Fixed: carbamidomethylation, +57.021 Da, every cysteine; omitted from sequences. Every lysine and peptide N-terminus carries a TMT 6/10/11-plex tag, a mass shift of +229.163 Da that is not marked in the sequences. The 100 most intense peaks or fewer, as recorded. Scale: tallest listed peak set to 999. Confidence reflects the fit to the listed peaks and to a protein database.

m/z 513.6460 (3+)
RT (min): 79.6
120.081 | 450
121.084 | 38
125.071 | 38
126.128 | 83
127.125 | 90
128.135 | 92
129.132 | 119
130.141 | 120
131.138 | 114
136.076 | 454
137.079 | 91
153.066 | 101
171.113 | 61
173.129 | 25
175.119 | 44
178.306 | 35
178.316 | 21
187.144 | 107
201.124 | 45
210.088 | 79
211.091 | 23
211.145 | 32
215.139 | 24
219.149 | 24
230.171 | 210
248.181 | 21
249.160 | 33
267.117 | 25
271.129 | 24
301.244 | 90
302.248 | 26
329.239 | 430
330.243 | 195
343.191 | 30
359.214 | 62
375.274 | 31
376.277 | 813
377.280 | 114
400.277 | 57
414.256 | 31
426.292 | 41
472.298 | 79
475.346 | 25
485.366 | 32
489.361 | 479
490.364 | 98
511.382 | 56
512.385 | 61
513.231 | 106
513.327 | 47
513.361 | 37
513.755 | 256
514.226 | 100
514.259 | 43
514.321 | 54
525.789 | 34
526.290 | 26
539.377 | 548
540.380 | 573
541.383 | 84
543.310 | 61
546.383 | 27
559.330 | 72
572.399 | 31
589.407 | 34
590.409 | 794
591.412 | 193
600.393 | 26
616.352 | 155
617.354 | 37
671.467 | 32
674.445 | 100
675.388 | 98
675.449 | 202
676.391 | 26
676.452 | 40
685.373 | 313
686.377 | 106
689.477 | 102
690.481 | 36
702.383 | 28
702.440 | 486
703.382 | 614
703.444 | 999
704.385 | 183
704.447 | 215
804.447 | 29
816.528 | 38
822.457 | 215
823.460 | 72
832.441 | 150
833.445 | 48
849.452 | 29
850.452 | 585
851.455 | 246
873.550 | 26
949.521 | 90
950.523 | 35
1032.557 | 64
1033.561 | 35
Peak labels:
376.28  y1 +K
489.36  y2 +L
590.41  y3 +T
689.48  y4 +V
359.21  b1 +E
472.30  b2 +L
559.33  b3 +S
616.35  b4 +G
703.38  b5 +S
850.45  b6 +F
949.52  b7 +V
572.40  y3-H2O
671.47  y4-H2O
685.37  b5-H2O
832.44  b6-H2O
1032.56  b8-H2O
675.39  a5
822.46  a6
173.13  int(LS-CO)
187.14  int(TL-CO)
201.12  int(LS)
215.14  int(TL)
120.08  imm F
230.17  cleaved tag
126.13  reporter ion
127.13  reporter ion
128.14  reporter ion
129.13  reporter ion
130.14  reporter ion
131.14  reporter ion
121.08  imm F isotope
377.28  y1 isotope
490.36  y2 isotope
591.41  y3 isotope
617.35  b4 isotope
676.39  a5 isotope
686.38  b5-H2O isotope
690.48  y4 isotope
704.39  b5 isotope
823.46  a6 isotope
833.45  b6-H2O isotope
851.46  b6 isotope
950.52  b7 isotope
1033.56  b8-H2O isotope
Rank 1: ELSGSFVTLK [secure]
Molecular formula: C65[13C]8H121N13[15N]2O20
Monoisotopic mass: 1537.9121 Da
Precursor mass error: +2.6 ppm
Residues whose order the peaks leave open: none

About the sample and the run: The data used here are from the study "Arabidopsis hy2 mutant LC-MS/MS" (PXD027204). The sample was taken from Arabidopsis thaliana. Experimental condition: strain: Col-4; material: seedlings; genotype: wild type; medium: half-strength Murashige and Skoog, 1% sucrose, agar; fraction: 5. Digested with trypsin. The instrument in this experiment was Orbitrap Fusion Lumos; ions were fragmented by HCD.